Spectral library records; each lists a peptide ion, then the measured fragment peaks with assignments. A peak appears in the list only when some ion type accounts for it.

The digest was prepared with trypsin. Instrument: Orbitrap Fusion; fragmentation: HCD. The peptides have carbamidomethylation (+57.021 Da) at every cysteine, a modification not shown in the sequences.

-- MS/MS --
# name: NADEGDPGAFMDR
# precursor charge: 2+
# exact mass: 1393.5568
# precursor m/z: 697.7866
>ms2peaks
(158.092, 37)[a2] (169.060, 11)[b2-NH3] (175.118, 58)[y1] (186.086, 39)[b2] (284.086, 9)[b3-NH3] (301.113, 12)[b3] (568.251, 8)[y4] (793.361, 100)[y7]
(965.408, 10)[y9] (1209.475, 10)[y11]
Estimated confidence: almost certain